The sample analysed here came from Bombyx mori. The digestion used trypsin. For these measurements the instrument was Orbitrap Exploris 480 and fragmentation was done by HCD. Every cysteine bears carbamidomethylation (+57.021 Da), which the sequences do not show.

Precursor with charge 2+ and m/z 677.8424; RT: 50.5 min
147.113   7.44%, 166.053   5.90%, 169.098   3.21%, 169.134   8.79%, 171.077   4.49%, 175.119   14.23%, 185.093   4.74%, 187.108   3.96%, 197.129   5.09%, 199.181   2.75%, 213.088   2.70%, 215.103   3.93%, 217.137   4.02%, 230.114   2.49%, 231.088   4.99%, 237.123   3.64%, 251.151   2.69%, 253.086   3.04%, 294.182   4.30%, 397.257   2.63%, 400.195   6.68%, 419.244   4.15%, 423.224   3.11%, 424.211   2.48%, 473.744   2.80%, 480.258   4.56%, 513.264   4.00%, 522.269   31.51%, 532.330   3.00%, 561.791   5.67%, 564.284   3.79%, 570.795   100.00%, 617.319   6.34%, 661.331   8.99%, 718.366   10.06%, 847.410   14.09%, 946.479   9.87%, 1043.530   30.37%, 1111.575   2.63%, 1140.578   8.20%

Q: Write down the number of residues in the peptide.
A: 12 residues in total.

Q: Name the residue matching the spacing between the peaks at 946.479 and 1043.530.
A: The gap equals 97.051 and corresponds to proline (P), which has a residue mass of 97.053.

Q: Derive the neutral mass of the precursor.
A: 1353.670 Da, found by subtracting 1.00728 from the m/z and multiplying the difference by 2.

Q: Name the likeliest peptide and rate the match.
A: VDPPVETHTFGR
How sure: secure, 99%

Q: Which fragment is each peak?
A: {"169.134": "int. PV-CO", "175.119": "y1", "185.093": "int. DP-CO", "187.108": "a2", "197.129": "int. PV", "213.088": "int. DP", "215.103": "b2", "294.182": "int. PPV", "423.224": "int. PPVE", "424.211": "y7++", "473.744": "y8++", "480.258": "y4", "513.264": "y9-H2O++", "522.269": "y9++", "561.791": "y10-H2O++", "570.795": "y10++", "617.319": "y5", "661.331": "int. PPVETH", "718.366": "y6", "847.410": "y7", "946.479": "y8", "1043.530": "y9", "1140.578": "y10"}